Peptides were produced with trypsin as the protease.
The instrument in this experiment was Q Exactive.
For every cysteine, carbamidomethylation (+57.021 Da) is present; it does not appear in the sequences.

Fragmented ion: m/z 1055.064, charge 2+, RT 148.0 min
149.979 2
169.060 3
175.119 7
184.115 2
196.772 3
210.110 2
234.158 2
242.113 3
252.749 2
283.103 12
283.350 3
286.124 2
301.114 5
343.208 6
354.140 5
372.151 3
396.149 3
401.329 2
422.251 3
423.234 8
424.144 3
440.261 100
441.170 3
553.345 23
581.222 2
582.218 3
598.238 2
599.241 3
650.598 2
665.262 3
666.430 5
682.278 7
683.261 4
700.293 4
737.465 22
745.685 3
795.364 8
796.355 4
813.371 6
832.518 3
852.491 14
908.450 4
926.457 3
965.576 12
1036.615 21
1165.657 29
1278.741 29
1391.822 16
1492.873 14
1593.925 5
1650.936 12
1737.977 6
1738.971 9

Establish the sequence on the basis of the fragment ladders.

The uncharged mass of the precursor at m/z 1055.064 (2+) is 2108.113 Da.

y series, C-terminal end first, starting from the mass of water plus a proton (19.018):
y1 175.119: +156.101 = R
y3 343.208: +168.089 = perhaps A + P (order unknown)
y4 440.261: +97.053 = P
y5 553.345: +113.084 = L/I
y6 666.430: +113.085 = L/I
y7 737.465: +71.035 = A
y8 852.491: +115.026 = D
y9 965.576: +113.085 = L/I
y10 1036.615: +71.039 = A
y11 1165.657: +129.042 = E
y12 1278.741: +113.084 = L/I
y13 1391.822: +113.081 = L/I
y14 1492.873: +101.051 = T
y15 1593.925: +101.052 = T
y16 1650.936: +57.011 = G
y17 1737.977: +87.041 = S
How far from the last y ion to MH+? 371.14 = a gap of unknown composition

With a proton (1.007) as the starting point, the b ladder from the N-terminus reads:
b(n) 301.114: +300.107 = perhaps H + Y, or N + W (order unknown)
b(n) 372.151: +71.037 = A

Result: [300.107 Da]ASGTTLLEALDALLP[168.089 Da]R, incomplete where a mass is shown. Leu and Ile weigh the same, so both are written L.

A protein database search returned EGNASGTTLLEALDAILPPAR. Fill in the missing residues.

300.107: EGN, 300.107 by calculation
168.089: PA, 168.090 by calculation
Calculated mass 2108.111 Da; observed 2108.113 Da.

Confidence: 99%
What each peak is:
y1: 175.12
y3: 343.21
y4: 440.26
y5: 553.35
y6: 666.43
y7: 737.47
y8: 852.49
y9: 965.58
y10: 1036.62
y11: 1165.66
y12: 1278.74
y13: 1391.82
y14: 1492.87
y15: 1593.93
y16: 1650.94
y17: 1737.98
b3: 301.11
b4: 372.15
y4-H2O: 422.25
y4-NH3: 423.23
b2-H2O: 169.06
b3-H2O: 283.10
b4-H2O: 354.14
b5-H2O: 441.17
b7-H2O: 599.24
b8-H2O: 700.29
b9-H2O: 813.37
b10-H2O: 926.46
y17 iso1: 1738.97